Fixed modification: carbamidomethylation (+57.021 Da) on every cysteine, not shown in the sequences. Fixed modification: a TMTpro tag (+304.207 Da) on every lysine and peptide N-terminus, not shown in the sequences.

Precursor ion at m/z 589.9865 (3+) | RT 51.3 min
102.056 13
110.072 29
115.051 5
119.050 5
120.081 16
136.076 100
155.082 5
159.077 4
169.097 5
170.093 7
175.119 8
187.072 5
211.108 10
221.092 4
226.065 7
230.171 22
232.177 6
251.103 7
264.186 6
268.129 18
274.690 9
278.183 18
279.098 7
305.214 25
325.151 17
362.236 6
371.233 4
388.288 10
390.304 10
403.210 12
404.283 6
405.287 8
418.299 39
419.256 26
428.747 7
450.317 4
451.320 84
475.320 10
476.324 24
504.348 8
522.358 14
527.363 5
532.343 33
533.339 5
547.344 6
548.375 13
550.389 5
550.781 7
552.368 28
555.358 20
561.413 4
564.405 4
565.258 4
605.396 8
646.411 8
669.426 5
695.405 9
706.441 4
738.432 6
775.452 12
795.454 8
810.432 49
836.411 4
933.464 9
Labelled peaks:
102.056  imm(E)
136.076  imm(Y)
305.214  intact tag
419.256  b1+
451.320  y1+
504.348  a2+
532.343  b2+
552.368  y2+
695.405  b3+
738.432  y4+
795.454  y5+
810.432  b4+
Hits:
1) NLYDYGGETK, 99%
Modifications: only the fixed ones | Formula: C67[13C]14H124N14[15N]4O25 | Theoretical neutral mass: 1766.9336 Da | Error: +2.3 ppm | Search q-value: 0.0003 | Stretches of unproven order: G7-E8

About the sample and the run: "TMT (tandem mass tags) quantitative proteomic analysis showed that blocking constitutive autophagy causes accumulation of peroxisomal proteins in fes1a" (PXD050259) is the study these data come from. The sample analysed here came from Arabidopsis thaliana. The sample: material: seedlings; medium: MS solid medium. The peptides result from digestion with trypsin. Recorded with HCD fragmentation (instrument: Q Exactive HF).